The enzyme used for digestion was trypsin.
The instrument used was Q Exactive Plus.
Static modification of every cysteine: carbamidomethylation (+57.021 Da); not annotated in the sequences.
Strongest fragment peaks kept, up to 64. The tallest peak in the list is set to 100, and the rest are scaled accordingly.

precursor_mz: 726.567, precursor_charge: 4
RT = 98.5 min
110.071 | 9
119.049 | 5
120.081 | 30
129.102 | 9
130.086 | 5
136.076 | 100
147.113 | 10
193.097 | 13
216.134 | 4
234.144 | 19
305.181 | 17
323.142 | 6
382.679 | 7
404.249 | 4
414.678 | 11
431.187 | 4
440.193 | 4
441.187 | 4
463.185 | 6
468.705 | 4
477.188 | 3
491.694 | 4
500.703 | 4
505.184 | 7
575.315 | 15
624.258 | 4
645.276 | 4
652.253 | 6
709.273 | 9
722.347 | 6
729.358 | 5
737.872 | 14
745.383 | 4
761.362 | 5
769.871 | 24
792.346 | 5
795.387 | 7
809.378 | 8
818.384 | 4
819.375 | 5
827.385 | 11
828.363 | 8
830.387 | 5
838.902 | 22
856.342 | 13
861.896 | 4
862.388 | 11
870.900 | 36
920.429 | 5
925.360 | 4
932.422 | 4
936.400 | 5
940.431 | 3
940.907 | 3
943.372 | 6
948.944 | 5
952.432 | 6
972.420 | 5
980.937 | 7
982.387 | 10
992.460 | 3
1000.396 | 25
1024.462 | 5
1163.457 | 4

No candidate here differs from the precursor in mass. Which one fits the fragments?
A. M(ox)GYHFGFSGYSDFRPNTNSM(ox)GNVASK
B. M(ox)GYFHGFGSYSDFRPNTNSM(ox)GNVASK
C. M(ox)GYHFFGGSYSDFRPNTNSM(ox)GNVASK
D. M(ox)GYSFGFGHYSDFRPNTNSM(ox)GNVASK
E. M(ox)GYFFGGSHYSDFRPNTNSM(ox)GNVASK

Selected: A, M(ox)GYHFGFSGYSDFRPNTNSM(ox)GNVASK.

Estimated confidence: 0.99
Fragment ions:
m/z 110.071: imm. H
m/z 120.081: imm. F
m/z 129.102: y1-H2O+
m/z 130.086: y1-NH3+
m/z 136.076: imm. Y
m/z 147.113: y1+
m/z 216.134: y2-H2O+
m/z 234.144: y2+
m/z 305.181: y3+
m/z 404.249: y4+
m/z 441.187: b4-CH4SO+
m/z 463.185: b8-H2O++
m/z 477.188: a4+
m/z 491.694: b9-H2O++
m/z 500.703: b9++
m/z 505.184: b4+
m/z 575.315: y6+
m/z 624.258: a5+
m/z 645.276: b6-CH4SO+
m/z 652.253: b5+
m/z 709.273: b6+
m/z 722.347: y7+
m/z 737.872: y14-CH4SO++
m/z 745.383: y8-CH4SO+
m/z 761.362: y14-NH3++
m/z 769.871: y14++
m/z 792.346: y8-NH3+
m/z 795.387: y15-CH4SO++
m/z 809.378: y8+
m/z 818.384: y15-H2O++
m/z 827.385: y15++
m/z 838.902: y16-CH4SO++
m/z 856.342: b7+
m/z 861.896: y16-H2O++
m/z 862.388: y16-NH3++
m/z 870.900: y16++
m/z 920.429: y17-CH4SO++
m/z 925.360: b8-H2O+
m/z 936.400: b9-CH4SO+
m/z 943.372: b8+
m/z 948.944: y18-CH4SO++
m/z 952.432: y17++
m/z 972.420: y18-NH3++
m/z 980.937: y18++
m/z 982.387: b9-H2O+
m/z 1000.396: b9+
m/z 1024.462: y10+
m/z 1163.457: b10+